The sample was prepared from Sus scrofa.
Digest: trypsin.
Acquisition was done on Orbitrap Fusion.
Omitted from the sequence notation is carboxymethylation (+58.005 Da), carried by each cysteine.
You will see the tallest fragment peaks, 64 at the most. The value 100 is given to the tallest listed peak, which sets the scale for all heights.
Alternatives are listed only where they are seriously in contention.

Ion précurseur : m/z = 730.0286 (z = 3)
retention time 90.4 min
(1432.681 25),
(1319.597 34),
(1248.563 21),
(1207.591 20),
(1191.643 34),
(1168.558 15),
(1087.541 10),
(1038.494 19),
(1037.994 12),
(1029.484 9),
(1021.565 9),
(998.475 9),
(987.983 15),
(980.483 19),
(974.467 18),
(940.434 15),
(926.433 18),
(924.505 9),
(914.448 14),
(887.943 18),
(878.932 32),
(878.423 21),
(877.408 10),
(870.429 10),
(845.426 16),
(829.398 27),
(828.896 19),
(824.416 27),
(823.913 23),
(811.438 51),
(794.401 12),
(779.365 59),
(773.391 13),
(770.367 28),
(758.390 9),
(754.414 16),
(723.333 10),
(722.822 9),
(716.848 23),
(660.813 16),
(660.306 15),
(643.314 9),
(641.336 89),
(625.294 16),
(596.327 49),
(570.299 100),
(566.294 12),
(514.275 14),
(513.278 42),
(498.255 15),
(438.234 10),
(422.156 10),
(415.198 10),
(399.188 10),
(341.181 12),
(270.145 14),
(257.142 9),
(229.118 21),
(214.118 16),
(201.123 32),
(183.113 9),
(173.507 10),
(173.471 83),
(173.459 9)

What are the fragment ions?
758.390 is y6, 845.426 is y7 +S, 974.467 is y8 +E, 1087.541 is y9 +I, 1248.563 is y10 +C, 1319.597 is y11 +A, 660.306 is y11++, 1432.681 is y12 +I, 716.848 is y12++, 773.391 is y13++ +I, 823.913 is y14++ +T, 887.943 is y15++ +Q, 980.483 is y17++ +GQ, 1037.994 is y18++ +D, 229.118 is b2 +ID, 878.932 is y15-H2O++, 1029.484 is y18-NH3++, 625.294 is b6-H2O, 201.123 is a2, 660.813 is y11++ iso1, 824.416 is y14++ iso1, 1038.494 is y18++ iso1

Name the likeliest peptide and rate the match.
IDGQQTIIACIESHQFQAK
Confidence: very high, 99%
Not ruled out: none

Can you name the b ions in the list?
b2.

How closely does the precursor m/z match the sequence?
The theoretical m/z is 730.0283, which gives an error of +0.4 ppm.

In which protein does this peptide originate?
F-actin-capping protein subunit alpha-2 (CAPZA2, Q29221), residues 148 to 166; number of other genes with the same peptide: 7.

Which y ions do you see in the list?
y6, y7, y8, y9, y10, y11, y12, y13, y14, y15, y17 and y18.